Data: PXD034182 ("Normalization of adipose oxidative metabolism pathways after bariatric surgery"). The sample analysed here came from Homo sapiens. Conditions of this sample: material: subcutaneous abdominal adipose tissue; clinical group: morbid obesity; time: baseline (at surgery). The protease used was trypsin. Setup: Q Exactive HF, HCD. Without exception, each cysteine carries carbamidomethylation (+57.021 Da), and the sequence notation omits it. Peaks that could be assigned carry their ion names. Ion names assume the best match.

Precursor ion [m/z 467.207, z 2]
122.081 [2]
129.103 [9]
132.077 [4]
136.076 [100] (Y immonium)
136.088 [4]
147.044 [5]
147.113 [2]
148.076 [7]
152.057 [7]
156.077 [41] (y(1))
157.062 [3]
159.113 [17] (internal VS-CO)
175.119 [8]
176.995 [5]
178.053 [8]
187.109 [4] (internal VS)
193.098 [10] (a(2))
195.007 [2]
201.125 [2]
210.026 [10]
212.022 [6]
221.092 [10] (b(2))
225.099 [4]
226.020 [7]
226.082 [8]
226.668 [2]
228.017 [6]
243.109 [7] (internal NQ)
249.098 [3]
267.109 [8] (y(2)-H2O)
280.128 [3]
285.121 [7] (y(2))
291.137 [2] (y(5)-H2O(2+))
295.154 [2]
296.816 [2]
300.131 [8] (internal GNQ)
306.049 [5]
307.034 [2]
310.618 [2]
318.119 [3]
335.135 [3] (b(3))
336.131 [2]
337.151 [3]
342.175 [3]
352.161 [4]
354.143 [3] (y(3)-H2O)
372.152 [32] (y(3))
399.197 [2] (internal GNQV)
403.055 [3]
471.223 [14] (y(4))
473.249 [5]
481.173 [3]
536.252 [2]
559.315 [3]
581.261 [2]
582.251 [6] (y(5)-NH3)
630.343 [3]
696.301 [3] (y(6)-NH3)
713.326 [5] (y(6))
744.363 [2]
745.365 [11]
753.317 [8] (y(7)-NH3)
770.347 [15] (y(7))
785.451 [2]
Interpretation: YGNQVSEH
Match probability: 99%
Other contenders: none
PTMs: none | Theoretical neutral mass: 932.3988 Da | Share of listed intensity explained: 62% | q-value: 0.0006 | Protein's organism: Homo sapiens | Observed mass: 932.399 Da | Specificity: one end was not made by the enzyme